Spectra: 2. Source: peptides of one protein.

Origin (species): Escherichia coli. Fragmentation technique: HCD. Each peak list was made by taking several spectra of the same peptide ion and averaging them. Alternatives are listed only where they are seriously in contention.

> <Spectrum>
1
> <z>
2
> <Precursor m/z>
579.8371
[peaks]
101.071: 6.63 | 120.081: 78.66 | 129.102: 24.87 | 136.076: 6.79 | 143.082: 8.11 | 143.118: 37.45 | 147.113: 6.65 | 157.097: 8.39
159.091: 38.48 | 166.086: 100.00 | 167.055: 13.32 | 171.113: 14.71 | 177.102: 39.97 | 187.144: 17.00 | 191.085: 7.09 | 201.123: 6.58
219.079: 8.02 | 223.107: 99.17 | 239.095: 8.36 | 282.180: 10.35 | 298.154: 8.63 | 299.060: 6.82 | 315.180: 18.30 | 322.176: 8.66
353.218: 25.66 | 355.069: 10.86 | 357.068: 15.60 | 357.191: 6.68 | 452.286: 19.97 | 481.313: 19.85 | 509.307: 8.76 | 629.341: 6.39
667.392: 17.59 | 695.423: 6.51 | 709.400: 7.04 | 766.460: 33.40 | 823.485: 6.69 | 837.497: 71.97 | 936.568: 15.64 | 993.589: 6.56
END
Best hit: GIWKPLAAVGF
Assignment confidence: 0.99
Not ruled out: -
Peak labels:
F immonium: 120.081
internal VG-CO: 129.102
internal AA: 143.082
a2: 143.118
internal VG: 157.097
W immonium: 159.091
y1: 166.086
b2: 171.113
y2: 223.107
internal PLA: 282.180
internal WK: 315.180
y3: 322.176
internal PLAA: 353.218
b3: 357.191
internal PLAAV: 452.286
internal PLAAVG: 509.307
b6: 695.423
b7: 766.460
b8: 837.497
b9: 936.568
b10: 993.589

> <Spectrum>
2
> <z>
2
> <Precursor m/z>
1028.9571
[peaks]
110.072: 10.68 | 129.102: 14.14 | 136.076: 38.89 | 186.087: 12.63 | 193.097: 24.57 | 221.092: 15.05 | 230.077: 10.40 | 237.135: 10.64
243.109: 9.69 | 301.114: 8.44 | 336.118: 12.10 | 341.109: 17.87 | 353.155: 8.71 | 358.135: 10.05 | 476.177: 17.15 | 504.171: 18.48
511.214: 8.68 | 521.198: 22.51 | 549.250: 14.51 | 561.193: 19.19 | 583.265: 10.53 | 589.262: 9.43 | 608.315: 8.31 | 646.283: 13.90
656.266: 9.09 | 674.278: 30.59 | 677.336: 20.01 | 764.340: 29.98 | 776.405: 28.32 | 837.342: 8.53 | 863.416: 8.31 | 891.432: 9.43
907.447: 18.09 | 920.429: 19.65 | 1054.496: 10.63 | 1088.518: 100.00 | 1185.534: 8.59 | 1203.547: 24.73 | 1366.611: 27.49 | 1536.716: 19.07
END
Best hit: GYDNAGLYDPAGVGGTHVMY
Assignment confidence: 0.99
Not ruled out: -
Peak labels:
H immonium: 110.072
Y immonium: 136.076
internal NA: 186.087
a2: 193.097
b2: 221.092
internal DN: 230.077
internal HV: 237.135
internal NAG: 243.109
internal DNA: 301.114
b3: 336.118
internal GGTH: 353.155
internal DNAG: 358.135
b5-NH3: 504.171
b5: 521.198
y4: 549.250
b6-NH3: 561.193
b7-NH3: 674.278
y7: 764.340
b8-NH3: 837.342
y8: 863.416
y9: 920.429
y11: 1088.518
y12-H2O: 1185.534
y12: 1203.547
y13: 1366.611
y15: 1536.716

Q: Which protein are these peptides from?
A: Formate dehydrogenase-O iron-sulfur subunit (fdoH, P0AAJ5).

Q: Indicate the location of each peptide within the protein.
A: GYDNAGLYDPAGVGGTHVMY (207-226), GIWKPLAAVGF (255-265).

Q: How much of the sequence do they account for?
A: Together they cover 31 out of 300 residues (10%).